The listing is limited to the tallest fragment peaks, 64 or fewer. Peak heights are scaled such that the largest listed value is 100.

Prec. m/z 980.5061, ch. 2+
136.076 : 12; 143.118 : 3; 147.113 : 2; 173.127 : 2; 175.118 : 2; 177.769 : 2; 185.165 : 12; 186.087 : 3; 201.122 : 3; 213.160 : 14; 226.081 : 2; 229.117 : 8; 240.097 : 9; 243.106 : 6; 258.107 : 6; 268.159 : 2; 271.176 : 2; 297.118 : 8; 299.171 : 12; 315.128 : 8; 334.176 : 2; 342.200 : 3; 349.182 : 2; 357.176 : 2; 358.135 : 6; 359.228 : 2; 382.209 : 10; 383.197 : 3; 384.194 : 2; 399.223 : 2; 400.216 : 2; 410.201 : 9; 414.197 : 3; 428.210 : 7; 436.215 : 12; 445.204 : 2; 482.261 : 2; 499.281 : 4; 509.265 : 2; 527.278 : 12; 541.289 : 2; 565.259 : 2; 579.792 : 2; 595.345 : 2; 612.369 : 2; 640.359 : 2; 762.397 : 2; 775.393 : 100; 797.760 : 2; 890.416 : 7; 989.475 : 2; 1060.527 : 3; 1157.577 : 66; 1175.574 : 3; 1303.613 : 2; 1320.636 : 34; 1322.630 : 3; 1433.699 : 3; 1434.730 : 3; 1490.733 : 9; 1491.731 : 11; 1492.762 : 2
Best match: IVEQGIYPAVDPLDSTSR
Reliability: 0.99
PTMs: none; Chemical formula: C86H138N22O30; Theoretical neutral mass: 1958.9949 Da; Explained intensity: 81%; Cleavages seen: 12 of 17; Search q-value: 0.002; Precursor neutral mass: 1958.998 Da; Specificity: one end was not made by the enzyme; Order not fixed by the main ion series: I1-V2, P12-L13, D14-S17
Peak labels: 175.12 y1+ +R | 565.26 y5+ | 775.39 y7+ +PL | 890.42 y8+ +D | 989.48 y9+ +V | 1060.53 y10+ +A | 1157.58 y11+ +P | 1320.64 y12+ +Y | 1433.70 y13+ +I | 1490.73 y14+ +G | 213.16 b2+ +IV | 342.20 b3+ +E | 527.28 b5+ +QG | 640.36 b6+ +I | 1303.61 y12-NH3+ | 509.27 b5-H2O+ | 1492.76 b14-H2O+ | 185.17 a2+ | 499.28 a5+ | 612.37 a6+ | 186.09 internal QG | 201.12 internal VE-CO | 229.12 internal VE | 240.10 internal EQ-H2O | 258.11 internal EQ | 297.12 internal EQG-H2O | 299.17 internal QGI | 315.13 internal EQG | 334.18 internal GIY | 357.18 internal VEQ | 383.20 internal PAVD | 414.20 internal VEQG | 428.21 internal EQGI | 136.08 imm Y | 1491.73 y14+ isotope

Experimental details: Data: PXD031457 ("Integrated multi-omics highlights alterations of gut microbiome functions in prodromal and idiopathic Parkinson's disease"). Digestion: trypsin. Mass spectrometer: Q Exactive HF.